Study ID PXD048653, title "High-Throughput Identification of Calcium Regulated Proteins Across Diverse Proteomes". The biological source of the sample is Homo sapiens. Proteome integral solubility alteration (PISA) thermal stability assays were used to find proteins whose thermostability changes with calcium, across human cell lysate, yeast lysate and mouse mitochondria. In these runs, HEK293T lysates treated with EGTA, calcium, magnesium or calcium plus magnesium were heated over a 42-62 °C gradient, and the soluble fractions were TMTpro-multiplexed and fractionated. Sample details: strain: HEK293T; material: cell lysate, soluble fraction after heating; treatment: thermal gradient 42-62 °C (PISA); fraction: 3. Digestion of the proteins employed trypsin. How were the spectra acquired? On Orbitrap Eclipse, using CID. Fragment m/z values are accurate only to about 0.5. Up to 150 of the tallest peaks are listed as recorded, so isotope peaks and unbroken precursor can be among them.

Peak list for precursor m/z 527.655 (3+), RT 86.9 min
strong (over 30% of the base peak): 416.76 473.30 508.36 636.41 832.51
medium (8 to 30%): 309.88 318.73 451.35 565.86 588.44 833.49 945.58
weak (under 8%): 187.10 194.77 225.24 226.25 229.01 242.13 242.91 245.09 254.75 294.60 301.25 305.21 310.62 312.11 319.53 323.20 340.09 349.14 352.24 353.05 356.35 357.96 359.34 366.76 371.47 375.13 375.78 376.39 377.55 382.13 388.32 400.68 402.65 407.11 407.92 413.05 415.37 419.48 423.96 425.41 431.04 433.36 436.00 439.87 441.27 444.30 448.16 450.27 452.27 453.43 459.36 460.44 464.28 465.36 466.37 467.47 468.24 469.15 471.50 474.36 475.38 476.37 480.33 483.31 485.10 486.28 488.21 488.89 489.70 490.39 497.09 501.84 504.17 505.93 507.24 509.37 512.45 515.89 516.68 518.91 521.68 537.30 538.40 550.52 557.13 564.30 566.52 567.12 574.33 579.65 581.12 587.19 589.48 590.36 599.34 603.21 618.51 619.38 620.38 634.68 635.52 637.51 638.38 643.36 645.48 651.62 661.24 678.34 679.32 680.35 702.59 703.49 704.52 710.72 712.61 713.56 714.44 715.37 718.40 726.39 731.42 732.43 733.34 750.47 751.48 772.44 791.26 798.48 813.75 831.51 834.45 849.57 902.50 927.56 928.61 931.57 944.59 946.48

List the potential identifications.
* [+304.2071]-GIIDELQGK[+304.2071]	confident, 99%

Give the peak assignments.
508.36  y(2)
473.30  b(6)^2
832.51  b(5)
416.76  b(5)^2
636.41  y(3)
318.73  y(3)^2
451.35  y(1)
565.86  b(8)^2
945.58  b(6)
588.44  b(3)
833.49  b(5) isotope
619.38  y(3)-17
509.37  y(2) isotope
703.49  b(4)
637.51  y(3) isotope
946.48  b(6) isotope
452.27  y(1) isotope
464.28  b(6)-18^2
475.38  b(2)
537.30  b(7)^2
618.51  y(3)-18
589.48  b(3) isotope
704.52  b(4) isotope
620.38  y(3)-17 isotope
476.37  b(2) isotope